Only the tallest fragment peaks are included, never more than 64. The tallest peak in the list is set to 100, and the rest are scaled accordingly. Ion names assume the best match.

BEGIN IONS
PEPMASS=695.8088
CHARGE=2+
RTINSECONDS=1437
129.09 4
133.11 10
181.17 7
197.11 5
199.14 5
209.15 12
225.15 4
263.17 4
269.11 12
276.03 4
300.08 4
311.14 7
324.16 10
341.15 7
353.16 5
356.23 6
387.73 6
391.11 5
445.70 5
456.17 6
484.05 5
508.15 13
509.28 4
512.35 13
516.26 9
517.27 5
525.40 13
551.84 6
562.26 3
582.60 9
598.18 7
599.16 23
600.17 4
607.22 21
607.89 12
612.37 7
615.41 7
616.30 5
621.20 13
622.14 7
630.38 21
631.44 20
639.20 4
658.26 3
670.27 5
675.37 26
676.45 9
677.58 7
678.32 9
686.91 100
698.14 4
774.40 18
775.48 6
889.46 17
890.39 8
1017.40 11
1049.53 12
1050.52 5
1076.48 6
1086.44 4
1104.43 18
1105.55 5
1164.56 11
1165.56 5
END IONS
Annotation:
y2 269.11
y3 356.23
y4 512.35
y5 675.37
y6 774.40
y6++ 387.73
y7 889.46
y8 1049.53
y8++ 525.40
y9 1164.56
b10++ 630.38
y5-NH3 658.26
y8-H2O++ 516.26
b2-H2O 209.15
b3-H2O 324.16
b5-H2O 599.16
b8-H2O 1017.40
b9-H2O 1104.43
a2 199.14
precursor-H2O++ 686.91
b5-H2O isotope 600.17
y5 isotope 676.45
y6 isotope 775.48
y7 isotope 890.39
y8 isotope 1050.52
y9 isotope 1165.56
Peptide: EPDC[+57.0215]DVYRSHL
Assignment confidence: 99%
Modified residues: carbamidomethylation on C4 | Elemental formula: C58H87N17O21S | Bond coverage: 9 of 10 | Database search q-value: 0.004 | Peptide ends: one end was not made by the enzyme | Order not fixed by the main ion series: E1-P2

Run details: Sample: Sus scrofa domesticus. Conditions of this sample: strain: Duroc; material: seminal plasma extracellular vesicles; method: nano-LC C18, Orbitrap Fusion Lumos, positive mode, data-dependent acquisition. Peptides were produced with trypsin as the protease. Ion dissociation was performed by HCD. Fragments were measured at unit resolution, so match them within 0.5 m/z.